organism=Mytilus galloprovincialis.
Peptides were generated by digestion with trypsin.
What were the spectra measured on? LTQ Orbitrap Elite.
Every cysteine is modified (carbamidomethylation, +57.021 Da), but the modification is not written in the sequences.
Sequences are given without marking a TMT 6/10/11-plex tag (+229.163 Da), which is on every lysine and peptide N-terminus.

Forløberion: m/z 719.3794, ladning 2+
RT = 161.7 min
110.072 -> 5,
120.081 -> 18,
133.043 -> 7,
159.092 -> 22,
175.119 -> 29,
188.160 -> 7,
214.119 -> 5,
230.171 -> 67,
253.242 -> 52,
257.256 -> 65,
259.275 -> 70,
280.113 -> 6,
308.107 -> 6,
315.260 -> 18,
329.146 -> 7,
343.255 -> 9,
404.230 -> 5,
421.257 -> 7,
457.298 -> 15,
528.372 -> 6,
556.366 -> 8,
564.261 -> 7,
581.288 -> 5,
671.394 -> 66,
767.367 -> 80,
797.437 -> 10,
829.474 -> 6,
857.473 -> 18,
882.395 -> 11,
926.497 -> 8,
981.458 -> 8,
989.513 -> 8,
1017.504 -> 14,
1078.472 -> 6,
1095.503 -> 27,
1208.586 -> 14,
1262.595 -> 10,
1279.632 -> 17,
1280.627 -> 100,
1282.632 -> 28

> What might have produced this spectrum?
INVDWCFVR - 99%

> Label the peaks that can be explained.
y5 767.37, intact tag 230.17, b4 671.39, y1 175.12, y8 1095.50, W immonium 159.09, F immonium 120.08, b5 857.47, a1 315.26, b2 457.30, b6 1017.50, y6 882.40, b1 343.26, a6 989.51, y7 981.46, b3 556.37, int NVD 329.15, C(cam) immonium 133.04, y3 421.26, y4-17 564.26, int CF-28 280.11, a3 528.37, int CF 308.11, y8-17 1078.47, a5 829.47, y4 581.29, y3-17 404.23, int NV 214.12

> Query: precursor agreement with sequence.
The deviation from the calculated m/z of 719.3791 is +0.3 ppm.

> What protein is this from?
RNA-binding protein 8A (MGAL_10B084074, A0A8B6DT66), residues 145 to 153.

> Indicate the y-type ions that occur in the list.
y1, y3, y4, y5, y6, y7 and y8.

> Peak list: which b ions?
b1, b2, b3, b4, b5 and b6.